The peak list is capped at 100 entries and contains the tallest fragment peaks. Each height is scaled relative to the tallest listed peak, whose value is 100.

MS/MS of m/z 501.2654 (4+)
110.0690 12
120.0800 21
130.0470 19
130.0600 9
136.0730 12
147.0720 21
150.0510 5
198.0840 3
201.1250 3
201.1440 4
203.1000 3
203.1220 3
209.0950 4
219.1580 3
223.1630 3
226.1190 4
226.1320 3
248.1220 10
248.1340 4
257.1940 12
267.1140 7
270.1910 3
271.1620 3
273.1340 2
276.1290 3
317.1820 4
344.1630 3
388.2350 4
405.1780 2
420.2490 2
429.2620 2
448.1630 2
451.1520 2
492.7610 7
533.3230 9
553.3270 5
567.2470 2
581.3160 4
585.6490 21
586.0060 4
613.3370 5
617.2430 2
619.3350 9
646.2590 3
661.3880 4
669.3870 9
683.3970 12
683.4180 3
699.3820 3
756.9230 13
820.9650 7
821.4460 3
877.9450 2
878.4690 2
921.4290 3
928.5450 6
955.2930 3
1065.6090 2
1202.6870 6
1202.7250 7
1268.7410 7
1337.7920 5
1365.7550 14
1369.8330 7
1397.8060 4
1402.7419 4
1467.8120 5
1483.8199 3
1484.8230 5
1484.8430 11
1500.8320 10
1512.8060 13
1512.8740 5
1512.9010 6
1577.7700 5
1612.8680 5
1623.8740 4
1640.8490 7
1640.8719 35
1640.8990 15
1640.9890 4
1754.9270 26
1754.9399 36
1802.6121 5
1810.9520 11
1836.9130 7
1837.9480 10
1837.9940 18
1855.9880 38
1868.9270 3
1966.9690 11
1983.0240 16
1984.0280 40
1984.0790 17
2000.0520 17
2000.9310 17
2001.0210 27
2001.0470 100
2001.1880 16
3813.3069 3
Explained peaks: 110.0690 = immonium H, 120.0800 = immonium F, 130.0470 = y1-NH3, 136.0730 = immonium Y, 147.0720 = y1, 248.1220 = y2, 271.1620 = b4²⁺, 344.1630 = y3-H2O, 533.3230 = b8²⁺, 553.3270 = int(RPLW), 585.6490 = b13³⁺, 619.3350 = b14³⁺, 683.3970 = b10²⁺, 756.9230 = b11²⁺, 820.9650 = b12²⁺, 877.9450 = b13²⁺, 1065.6090 = b8, 1202.6870 = b9, 1365.7550 = b10, 1484.8230 = a11, 1512.8060 = b11, 1612.8680 = a12, 1623.8740 = b12-NH3, 1640.8719 = b12, 1754.9270 = b13, 1837.9480 = b14-H2O, 1855.9880 = b14
Match: DRIRPLWKHYFQNTQ
Posterior probability: 0.99
Not ruled out: nothing close
PTMs: none | Formula: C92H136N28O23 | Calculated monoisotopic mass: 2001.0333 Da | Precursor error: -0.4 ppm | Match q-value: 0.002 | From protein: ADP-ribosylation factor 4 (ARF4, P18085) | Taxon: Homo sapiens | Observed mass: 2001.032 Da | Order taken from the database: D1-R4, P5-K8

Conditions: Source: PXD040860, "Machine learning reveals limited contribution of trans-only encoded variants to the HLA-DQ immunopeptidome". Sample species: Homo sapiens. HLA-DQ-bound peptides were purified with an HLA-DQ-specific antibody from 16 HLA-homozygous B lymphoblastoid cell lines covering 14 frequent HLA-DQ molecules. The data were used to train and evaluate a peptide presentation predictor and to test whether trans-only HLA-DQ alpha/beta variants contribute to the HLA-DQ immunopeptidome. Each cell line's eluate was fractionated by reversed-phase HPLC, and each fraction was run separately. Conditions of this sample: run type: fraction series; strain: IHW09060; material: HLA-homozygous B lymphoblastoid cells; medium: RPMI with 15% fetal bovine serum and sodium pyruvate; extract: HLA-DQ-bound peptides (SPVL3 antibody affinity eluate); fraction: RP-HPLC fraction 21. Protease: none. Run on TripleTOF 5600.